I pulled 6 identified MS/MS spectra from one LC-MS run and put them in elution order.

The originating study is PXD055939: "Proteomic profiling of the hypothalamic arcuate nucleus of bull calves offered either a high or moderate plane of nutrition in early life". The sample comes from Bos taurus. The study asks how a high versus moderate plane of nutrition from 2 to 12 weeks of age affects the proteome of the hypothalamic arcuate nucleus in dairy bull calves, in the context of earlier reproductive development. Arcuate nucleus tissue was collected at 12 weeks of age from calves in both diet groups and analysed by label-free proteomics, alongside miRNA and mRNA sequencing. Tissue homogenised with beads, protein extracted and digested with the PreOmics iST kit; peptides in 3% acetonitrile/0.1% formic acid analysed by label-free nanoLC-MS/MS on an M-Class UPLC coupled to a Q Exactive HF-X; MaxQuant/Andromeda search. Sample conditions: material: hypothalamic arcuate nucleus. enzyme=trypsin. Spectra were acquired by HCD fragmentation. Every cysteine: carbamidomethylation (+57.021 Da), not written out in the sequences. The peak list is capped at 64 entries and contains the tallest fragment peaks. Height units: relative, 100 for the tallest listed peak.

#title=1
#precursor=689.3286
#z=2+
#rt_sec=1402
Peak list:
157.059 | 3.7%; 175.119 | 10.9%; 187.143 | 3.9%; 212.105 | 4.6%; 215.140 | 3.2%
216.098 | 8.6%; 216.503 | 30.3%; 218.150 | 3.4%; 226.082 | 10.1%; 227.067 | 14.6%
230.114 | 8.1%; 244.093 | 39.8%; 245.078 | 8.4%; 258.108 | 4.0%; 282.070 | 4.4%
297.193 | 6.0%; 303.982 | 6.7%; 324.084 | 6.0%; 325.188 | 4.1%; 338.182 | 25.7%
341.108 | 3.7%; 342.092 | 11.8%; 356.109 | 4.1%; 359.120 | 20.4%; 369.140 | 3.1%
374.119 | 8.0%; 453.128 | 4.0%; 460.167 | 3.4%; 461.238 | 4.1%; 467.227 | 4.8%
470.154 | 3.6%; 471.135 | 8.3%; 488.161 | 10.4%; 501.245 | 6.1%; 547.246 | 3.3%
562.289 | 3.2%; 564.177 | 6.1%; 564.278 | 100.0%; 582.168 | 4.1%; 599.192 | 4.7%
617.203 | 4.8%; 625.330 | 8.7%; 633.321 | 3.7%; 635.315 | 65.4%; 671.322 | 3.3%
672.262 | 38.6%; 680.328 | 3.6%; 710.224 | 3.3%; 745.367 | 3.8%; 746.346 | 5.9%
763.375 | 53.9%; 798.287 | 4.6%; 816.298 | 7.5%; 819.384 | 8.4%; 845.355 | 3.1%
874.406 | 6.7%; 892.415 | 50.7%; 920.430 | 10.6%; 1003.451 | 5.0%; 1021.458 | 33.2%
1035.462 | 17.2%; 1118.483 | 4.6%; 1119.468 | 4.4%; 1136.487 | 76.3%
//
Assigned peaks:
* 212.105 = b(3)-H2O
* 218.150 = y(2)
* 230.114 = b(3)
* 325.188 = b(4)-H2O
* 461.238 = y(5)
* 562.289 = y(6)
* 633.321 = y(7)
* 680.328 = p-H2O^2
* 819.384 = y(9)
* 920.430 = y(10)
* 1035.462 = y(11)
Matches:
  AGTIDTGEATGGEAK | very likely, 90%
Calculated monoisotopic mass: 1376.6420 Da
Explained intensity: 8%
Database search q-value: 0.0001
Looks chimeric with: DQDEEQAPEYR [z=2] - y(1) 175.119, b(2) 244.093, y(2) 338.182, b(3) 359.120, y(3) 467.227, b(4) 488.161, y(4) 564.278, b(5) 617.203, y(5) 635.315, y(6) 763.375, b(7) 816.298, y(7) 892.415, y(8) 1021.458, y(9) 1136.487

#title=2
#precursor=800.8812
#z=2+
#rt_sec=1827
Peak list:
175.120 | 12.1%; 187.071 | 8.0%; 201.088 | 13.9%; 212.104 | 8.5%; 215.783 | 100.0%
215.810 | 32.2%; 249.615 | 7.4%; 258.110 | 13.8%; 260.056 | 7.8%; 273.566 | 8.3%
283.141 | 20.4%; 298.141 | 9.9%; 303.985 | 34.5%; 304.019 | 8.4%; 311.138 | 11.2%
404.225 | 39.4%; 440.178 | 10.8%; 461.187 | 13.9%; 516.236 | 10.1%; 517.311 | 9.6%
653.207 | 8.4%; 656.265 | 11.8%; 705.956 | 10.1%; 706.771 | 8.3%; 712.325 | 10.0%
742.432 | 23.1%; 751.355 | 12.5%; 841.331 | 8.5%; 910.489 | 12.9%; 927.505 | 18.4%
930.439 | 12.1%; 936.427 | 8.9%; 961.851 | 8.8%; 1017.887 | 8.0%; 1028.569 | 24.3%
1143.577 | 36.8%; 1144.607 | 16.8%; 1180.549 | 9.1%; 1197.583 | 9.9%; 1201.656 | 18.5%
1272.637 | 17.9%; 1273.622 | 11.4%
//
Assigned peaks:
* 175.120 = y(1)
* 187.071 = b(2)
* 258.110 = b(3)
* 283.141 = internal-QGP
* 311.138 = b(4)-H2O
* 404.225 = y(4)
* 440.178 = b(5)-H2O
* 517.311 = y(5)
* 656.265 = b(7)-H2O
* 742.432 = y(7)
* 841.331 = b(9)-H2O
* 910.489 = y(9)-NH3
* 927.505 = y(9)
* 1143.577 = y(11)
* 1272.637 = y(12)
Matches:
  EGAAEDTQGPQLGTAR | near certain, 99%
Calculated monoisotopic mass: 1599.7489 Da
Explained intensity: 37%
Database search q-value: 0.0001

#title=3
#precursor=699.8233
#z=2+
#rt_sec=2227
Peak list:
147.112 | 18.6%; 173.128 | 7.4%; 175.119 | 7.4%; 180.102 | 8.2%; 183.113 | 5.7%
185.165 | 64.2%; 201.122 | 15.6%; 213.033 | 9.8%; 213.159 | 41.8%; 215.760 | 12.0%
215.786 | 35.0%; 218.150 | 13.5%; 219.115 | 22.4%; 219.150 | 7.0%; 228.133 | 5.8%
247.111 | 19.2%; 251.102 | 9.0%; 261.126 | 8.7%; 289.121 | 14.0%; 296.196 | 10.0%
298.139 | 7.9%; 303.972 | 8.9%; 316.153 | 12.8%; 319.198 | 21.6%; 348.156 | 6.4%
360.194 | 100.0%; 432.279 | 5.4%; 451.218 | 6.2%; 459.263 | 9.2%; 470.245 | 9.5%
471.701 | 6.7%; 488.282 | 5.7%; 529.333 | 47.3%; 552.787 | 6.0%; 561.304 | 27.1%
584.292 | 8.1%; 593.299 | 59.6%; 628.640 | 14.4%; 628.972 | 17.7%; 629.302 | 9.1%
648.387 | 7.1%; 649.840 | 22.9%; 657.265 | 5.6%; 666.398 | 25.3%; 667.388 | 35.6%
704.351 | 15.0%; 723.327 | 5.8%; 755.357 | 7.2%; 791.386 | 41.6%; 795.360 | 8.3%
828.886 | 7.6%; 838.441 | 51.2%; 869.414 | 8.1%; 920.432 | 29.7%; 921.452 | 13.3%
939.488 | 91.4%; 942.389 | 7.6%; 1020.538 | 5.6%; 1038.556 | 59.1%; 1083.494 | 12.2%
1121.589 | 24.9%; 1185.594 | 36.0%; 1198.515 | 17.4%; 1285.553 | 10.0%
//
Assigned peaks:
* 173.128 = a(2)
* 175.119 = y(1)
* 183.113 = b(2)-H2O
* 201.122 = b(2)
* 298.139 = b(3)-H2O
* 316.153 = b(3)
* 488.282 = y(4)
* 704.351 = y(6)
* 791.386 = y(7)
* 920.432 = y(8)
* 1083.494 = y(9)
* 1198.515 = y(10)
* 1285.553 = y(11)
Matches:
  LSDYESSEEAIR | very likely, 90%
Calculated monoisotopic mass: 1397.6311 Da
Explained intensity: 15%
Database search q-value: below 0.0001

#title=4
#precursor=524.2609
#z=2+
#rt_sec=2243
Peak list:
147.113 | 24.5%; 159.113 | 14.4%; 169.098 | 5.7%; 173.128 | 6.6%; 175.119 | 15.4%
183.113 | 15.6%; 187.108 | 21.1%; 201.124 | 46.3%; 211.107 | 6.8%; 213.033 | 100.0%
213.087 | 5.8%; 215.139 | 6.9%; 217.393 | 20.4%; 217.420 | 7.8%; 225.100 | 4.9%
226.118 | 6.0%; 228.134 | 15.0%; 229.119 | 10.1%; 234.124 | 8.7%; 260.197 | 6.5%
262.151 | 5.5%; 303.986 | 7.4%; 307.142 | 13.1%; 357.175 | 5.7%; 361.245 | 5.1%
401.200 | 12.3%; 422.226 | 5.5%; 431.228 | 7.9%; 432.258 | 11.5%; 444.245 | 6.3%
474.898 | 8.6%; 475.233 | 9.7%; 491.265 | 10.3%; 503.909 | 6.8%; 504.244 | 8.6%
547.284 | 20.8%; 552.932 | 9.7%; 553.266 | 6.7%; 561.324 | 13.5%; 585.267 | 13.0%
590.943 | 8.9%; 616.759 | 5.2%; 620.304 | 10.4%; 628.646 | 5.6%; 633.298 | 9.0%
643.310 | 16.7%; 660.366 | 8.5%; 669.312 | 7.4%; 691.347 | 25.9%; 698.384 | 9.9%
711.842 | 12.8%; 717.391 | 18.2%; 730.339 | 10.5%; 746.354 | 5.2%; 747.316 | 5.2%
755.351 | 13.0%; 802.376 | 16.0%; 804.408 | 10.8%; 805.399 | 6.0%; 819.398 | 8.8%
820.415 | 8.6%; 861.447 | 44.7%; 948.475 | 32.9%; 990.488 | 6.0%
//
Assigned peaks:
* 147.113 = y(1)
* 201.124 = a(2)
* 211.107 = b(2)-H2O
* 229.119 = b(2)
* 307.142 = y(2)
* 357.175 = b(3)
* 401.200 = y(7)-H2O^2
* 491.265 = y(4)
* 620.304 = y(5)
* 691.347 = y(6)
* 802.376 = y(7)-NH3
* 819.398 = y(7)
Matches:
  DLQAEALCK | near certain, 99%
Calculated monoisotopic mass: 1046.5066 Da
Explained intensity: 23%
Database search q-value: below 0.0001
Looks chimeric with: VSGSGLDSLGR [z=2] - y(1) 175.119, b(2) 187.108, y(4) 432.258, y(5) 547.284, y(6) 660.366, y(7) 717.391, y(9) 861.447, y(10) 948.475

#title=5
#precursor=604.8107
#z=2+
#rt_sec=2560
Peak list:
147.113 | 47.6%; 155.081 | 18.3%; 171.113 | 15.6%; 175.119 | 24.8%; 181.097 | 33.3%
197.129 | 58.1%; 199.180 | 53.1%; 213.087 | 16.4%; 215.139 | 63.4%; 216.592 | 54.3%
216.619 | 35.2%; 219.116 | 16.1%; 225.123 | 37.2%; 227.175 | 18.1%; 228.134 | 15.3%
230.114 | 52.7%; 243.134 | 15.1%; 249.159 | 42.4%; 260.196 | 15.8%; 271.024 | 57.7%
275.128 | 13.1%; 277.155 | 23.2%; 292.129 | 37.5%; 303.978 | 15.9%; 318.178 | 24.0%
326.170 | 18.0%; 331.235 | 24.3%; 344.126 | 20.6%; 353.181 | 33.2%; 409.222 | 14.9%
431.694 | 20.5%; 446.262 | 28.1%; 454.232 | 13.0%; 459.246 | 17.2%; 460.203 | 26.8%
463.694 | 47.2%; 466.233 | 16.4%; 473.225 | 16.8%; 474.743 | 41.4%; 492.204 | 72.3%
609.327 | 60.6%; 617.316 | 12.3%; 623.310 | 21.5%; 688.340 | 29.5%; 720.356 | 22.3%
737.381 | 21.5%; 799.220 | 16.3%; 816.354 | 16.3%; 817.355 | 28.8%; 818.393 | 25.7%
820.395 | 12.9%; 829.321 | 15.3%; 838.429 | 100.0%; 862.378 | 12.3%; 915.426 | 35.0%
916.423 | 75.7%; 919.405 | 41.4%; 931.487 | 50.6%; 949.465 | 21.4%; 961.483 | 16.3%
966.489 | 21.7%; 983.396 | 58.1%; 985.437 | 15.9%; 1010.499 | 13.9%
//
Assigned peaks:
* 147.113 = y(1)
* 215.139 = a(2)
* 225.123 = b(2)-H2O
* 243.134 = b(2)
* 260.196 = y(2)
* 331.235 = y(3)
* 353.181 = b(3)-H2O
* 446.262 = y(4)
* 454.232 = b(4)-H2O
* 474.743 = y(8)-H2O^2
* 609.327 = y(5)
* 720.356 = y(6)-NH3
* 737.381 = y(6)
* 838.429 = y(7)
* 949.465 = y(8)-NH3
* 966.489 = y(8)
Matches:
  ELQTQYDALK | near certain, 99%
Calculated monoisotopic mass: 1207.6085 Da
Explained intensity: 29%
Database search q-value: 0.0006

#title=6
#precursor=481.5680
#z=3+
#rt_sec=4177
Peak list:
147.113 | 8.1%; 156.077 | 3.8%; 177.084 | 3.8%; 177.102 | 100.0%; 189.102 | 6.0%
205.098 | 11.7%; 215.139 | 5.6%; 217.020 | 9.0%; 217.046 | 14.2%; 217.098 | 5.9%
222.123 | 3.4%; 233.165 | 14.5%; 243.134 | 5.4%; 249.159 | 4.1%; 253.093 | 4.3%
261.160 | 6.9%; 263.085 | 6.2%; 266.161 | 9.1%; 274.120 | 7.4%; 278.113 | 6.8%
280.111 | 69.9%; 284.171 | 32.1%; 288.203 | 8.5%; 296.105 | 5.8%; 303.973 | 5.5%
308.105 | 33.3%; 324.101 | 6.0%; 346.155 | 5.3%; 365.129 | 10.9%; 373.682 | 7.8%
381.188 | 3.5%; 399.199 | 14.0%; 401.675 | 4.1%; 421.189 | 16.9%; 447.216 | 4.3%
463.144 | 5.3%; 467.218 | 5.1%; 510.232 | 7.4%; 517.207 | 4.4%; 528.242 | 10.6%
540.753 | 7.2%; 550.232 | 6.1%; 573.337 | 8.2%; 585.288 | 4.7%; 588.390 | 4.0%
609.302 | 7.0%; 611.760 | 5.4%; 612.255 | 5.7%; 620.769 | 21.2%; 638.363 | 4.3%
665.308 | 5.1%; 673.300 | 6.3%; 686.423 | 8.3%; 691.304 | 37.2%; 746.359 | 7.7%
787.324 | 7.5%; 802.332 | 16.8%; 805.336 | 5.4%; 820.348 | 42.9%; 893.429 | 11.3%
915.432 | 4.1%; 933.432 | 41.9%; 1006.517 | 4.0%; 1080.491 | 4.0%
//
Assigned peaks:
* 274.120 = b(2)
* 373.682 = y(6)^2
* 447.216 = y(7)^2
* 585.288 = y(9)^2
* 609.302 = y(5)
* 665.308 = y(10)^2
* 746.359 = y(6)
* 893.429 = y(7)
* 1006.517 = y(8)
Matches:
  ICYIFHETFGR | very likely, 90%
Calculated monoisotopic mass: 1441.6813 Da
Explained intensity: 8%
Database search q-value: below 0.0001
Looks chimeric with: GFCFLEYEDHK [z=3] - y(1) 147.113, b(2) 205.098, y(2) 284.171, b(3) 365.129, y(3) 399.199, y(4) 528.242, y(5) 691.304, y(6) 820.348, y(7) 933.432